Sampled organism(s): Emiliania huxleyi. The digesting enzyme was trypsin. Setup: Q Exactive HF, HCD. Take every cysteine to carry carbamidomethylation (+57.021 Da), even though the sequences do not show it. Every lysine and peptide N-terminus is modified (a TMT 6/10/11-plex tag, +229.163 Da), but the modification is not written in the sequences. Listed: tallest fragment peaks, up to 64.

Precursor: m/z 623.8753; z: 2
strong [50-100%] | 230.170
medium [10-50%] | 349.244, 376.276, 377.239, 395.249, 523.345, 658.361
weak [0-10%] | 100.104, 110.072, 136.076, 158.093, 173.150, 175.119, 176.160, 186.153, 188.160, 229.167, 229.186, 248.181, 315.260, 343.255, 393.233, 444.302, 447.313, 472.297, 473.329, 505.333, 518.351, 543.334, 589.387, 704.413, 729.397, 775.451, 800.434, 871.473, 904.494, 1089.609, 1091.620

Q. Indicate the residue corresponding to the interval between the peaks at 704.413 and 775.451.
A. The step is 71.038; alanine (A) has residue mass 71.037 and matches it.

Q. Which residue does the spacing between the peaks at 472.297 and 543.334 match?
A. Peak-to-peak difference 71.037; matches alanine (A), residue mass 71.037.

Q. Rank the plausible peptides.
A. IEADAAAK (99%)

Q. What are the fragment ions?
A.
230.170 cleaved tag
315.260 a1
343.255 b1
376.276 y1
444.302 a2
447.313 y2
472.297 b2
518.351 y3
543.334 b3
589.387 y4
658.361 b4
704.413 y5
729.397 b5
775.451 y6
800.434 b6
871.473 b7
904.494 y7

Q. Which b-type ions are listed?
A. b1, b2, b3, b4, b5, b6 and b7.

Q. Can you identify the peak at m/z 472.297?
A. The peak at m/z 472.297 is assigned to b2, which represents the first 2 residues (IE), charge 1+.

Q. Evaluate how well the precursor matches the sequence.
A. Taking 623.8740 as the calculated m/z, the error equals +2.1 ppm.